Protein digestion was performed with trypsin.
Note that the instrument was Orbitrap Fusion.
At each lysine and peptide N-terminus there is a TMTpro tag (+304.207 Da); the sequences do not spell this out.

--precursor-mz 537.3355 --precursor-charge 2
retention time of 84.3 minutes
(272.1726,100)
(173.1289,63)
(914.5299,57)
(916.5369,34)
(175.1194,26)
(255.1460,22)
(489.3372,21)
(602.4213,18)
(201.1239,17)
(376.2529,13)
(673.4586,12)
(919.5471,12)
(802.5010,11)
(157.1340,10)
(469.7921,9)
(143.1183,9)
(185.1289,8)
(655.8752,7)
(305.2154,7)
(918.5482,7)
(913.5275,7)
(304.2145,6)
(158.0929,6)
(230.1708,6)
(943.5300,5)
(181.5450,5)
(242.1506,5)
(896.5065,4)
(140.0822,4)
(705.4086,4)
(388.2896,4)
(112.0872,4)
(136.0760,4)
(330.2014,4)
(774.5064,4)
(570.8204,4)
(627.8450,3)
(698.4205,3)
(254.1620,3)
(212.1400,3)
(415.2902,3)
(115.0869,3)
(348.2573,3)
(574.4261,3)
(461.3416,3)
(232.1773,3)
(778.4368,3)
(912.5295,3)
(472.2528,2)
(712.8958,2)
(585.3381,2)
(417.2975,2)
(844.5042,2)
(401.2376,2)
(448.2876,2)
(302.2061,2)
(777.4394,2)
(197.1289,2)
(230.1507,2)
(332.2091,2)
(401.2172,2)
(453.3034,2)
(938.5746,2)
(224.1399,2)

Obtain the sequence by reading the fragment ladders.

The precursor appears at m/z 537.3355 with charge 2+; its neutral mass is 1072.656 Da.

y ladder as read from the C-terminus, with water plus a proton (19.018) as the base:
y1 175.1194: +156.1016 = R
y2 272.1726: +97.0532 = P
y3 401.2172: +129.0446 = E
y4 472.2528: +71.0356 = A
y5 585.3381: +113.0853 = L/I
y6 698.4205: +113.0824 = L/I
From the end of the y ladder to the whole peptide (MH+): 375.24 = A with the terminal +304.21

b ions read from the N-terminal end; the starting point is a proton (1.007):
b1 376.2529: +375.2456 = A with the terminal +304.21
b2 489.3372: +113.0843 = L/I
b3 602.4213: +113.0841 = L/I
b4 673.4586: +71.0373 = A
b5 802.5010: +129.0424 = E
Difference between MH+ less water and the last b ion: 253.15 = a gap that could be P + R

ALIAEPR, calculated mass 1072.657 Da, is the peptide that was matched. The steps do not tell L from I, so the letters chosen there are not shown by the ladders.

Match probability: 0.99
Ion assignments:
y1	175.1194
y2	272.1726
y3	401.2172
y4	472.2528
y5	585.3381
y6	698.4205
b1	376.2529
b2	489.3372
b3	602.4213
b4	673.4586
b5	802.5010
y1-NH3	158.0929
y2-H2O	254.1620
y2-NH3	255.1460
a1	348.2573
a2	461.3416
a3	574.4261
a5	774.5064
internal IA-CO	157.1340
internal IA	185.1289
Imm-R-NH3	112.0872
cleaved tag	305.2154